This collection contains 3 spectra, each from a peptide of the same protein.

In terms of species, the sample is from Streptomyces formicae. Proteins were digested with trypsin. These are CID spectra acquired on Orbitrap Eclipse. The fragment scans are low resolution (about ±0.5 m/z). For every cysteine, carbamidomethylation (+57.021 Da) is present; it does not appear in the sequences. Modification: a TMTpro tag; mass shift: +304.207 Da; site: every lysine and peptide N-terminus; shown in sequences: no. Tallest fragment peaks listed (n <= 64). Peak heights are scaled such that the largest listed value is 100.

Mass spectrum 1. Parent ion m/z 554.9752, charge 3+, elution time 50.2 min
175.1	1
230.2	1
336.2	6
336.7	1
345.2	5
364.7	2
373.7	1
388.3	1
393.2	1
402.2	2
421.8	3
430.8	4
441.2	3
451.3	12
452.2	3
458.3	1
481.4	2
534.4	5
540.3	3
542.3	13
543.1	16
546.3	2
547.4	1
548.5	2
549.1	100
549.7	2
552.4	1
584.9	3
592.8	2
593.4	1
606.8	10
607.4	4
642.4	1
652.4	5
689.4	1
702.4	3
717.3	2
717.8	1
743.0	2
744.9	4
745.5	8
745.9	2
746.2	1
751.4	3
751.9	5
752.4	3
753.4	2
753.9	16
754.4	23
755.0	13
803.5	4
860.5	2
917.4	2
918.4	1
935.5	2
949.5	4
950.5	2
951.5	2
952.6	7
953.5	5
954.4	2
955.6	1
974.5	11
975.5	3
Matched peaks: y3^2 = 345.2 | y1 = 451.3 | y1 M+1 = 452.2 | y7^2 = 481.4 | y2-H2O = 534.4 | p-H2O^3 = 549.1 | b9^2 = 606.8 | b3 = 702.4 | b6 = 917.4 | b6 M+1 = 918.4 | b7 = 974.5 | b7 M+1 = 975.5
Suggested sequence: SFYTGGGHTK
Chance of being right: 99%

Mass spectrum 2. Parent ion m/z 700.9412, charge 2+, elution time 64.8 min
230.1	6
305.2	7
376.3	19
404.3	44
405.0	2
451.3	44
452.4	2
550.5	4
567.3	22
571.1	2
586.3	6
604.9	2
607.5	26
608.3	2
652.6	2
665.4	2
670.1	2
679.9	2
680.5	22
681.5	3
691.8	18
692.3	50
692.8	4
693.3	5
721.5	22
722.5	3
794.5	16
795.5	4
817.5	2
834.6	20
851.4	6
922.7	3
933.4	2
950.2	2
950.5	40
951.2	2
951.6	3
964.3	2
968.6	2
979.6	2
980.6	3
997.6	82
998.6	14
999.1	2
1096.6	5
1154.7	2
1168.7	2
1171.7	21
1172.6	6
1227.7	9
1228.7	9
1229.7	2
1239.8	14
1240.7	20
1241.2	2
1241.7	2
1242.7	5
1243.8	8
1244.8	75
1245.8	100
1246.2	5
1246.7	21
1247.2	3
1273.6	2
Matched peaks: a1 = 376.3 | b1 = 404.3 | y1 = 451.3 | y1 M+1 = 452.4 | y2 = 550.5 | b2 = 567.3 | y3 = 607.5 | y3 M+1 = 608.3 | a3 = 652.6 | b3 = 680.5 | b3 M+1 = 681.5 | p-H2O^2 = 692.3 | y4 = 721.5 | y4 M+1 = 722.5 | b4 = 794.5 | b4 M+1 = 795.5 | y5-NH3 = 817.5 | y5 = 834.6 | b5 = 851.4 | a6 = 922.7 | b6 = 950.5 | y6-NH3 = 980.6 | y6 = 997.6 | y6 M+1 = 998.6
Suggested sequence: VYLNGVK
Chance of being right: 99%

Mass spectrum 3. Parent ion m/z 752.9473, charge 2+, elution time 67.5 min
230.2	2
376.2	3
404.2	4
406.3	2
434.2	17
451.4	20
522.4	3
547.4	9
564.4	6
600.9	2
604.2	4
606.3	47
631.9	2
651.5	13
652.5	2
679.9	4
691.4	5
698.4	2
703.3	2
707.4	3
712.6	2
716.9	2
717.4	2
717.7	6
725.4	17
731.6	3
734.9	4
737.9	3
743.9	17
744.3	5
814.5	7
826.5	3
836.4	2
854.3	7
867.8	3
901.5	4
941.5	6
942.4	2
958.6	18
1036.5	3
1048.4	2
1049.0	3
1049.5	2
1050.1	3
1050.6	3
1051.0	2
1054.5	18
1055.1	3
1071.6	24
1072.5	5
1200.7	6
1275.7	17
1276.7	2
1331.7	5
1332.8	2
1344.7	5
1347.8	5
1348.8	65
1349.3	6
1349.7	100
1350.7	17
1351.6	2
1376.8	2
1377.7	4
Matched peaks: a1 = 406.3 | b1 = 434.2 | y1 = 451.4 | b2 = 547.4 | y2 = 564.4 | b3 = 604.2 | y3 = 651.5 | y3 M+1 = 652.5 | b4 = 691.4 | p-H2O^2 = 743.9 | y4 = 814.5 | a5 = 826.5 | b5-H2O = 836.4 | b5 = 854.3 | y5 = 901.5 | y6 = 958.6 | b7-H2O = 1036.5 | b7 = 1054.5 | y7 = 1071.6 | y7 M+1 = 1072.5
Suggested sequence: ELGSYSLK
Chance of being right: 99%

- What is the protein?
  Cytochrome (KY5_6932, A0A291QJF7).

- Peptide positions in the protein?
  SFYTGGGHTK (224-233), ELGSYSLK (312-319), VYLNGVK (402-408).

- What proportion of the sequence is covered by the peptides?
  5% coverage, from 25 of 464 residues.